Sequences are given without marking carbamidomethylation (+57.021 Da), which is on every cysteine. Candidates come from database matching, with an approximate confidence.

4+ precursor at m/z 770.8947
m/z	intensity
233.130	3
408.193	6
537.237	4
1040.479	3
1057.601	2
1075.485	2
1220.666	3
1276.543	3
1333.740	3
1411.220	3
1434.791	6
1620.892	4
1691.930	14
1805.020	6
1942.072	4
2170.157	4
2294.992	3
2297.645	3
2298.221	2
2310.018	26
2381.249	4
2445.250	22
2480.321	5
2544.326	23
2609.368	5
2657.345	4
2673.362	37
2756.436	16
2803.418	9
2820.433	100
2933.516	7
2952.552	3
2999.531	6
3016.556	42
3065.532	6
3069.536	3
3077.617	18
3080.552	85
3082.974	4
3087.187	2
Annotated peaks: 233.130 [a2+], 408.193 [b3+], 537.237 [b4+], 1057.601 [y10+], 1075.485 [b9-CH4SO+], 1220.666 [y11+], 1276.543 [b10+], 1333.740 [y12+], 1434.791 [y13+], 1620.892 [y15+], 1691.930 [y16+], 1805.020 [y17+], 1942.072 [y18+], 2170.157 [y20+], 2298.221 [y21+], 2381.249 [y22-CH4SO+], 2445.250 [y22+], 2480.321 [y23-CH4SO+], 2544.326 [y23+], 2609.368 [y24-CH4SO+], 2673.362 [y24+], 2756.436 [y25-CH4SO+], 2803.418 [y25-NH3+], 2820.433 [y25+], 2933.516 [y26+], 3080.552 [parent+]
Likeliest peptide: M(ox)IFEVM(ox)QNNHIASVTLYGPPRPGAHLR
Reliability: near certain, 99%
Calculated monoisotopic mass: 3079.5484 Da
Mass error: +0.4 ppm
Intensity explained: 75%
Bond coverage: 15 of 26
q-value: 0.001
Source protein: Phagosome assembly factor 1 (Phaf1, Q922R1)
Position in protein: 391-417
Observed mass: 3079.550 Da
Order taken from the database: S13-V14, G18-R27

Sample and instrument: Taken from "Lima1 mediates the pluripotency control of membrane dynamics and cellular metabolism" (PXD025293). Species: Mus musculus. Conditions of this sample: treatment: proximity-dependent biotinylation of Lima1 interactors; extract: anti-biotin antibody enrichment of biotinylated peptides. Enzymatic digestion was performed using trypsin. Acquired on timsTOF Pro. Where isotope peaks gave a fragment's charge, it was converted to its singly charged m/z.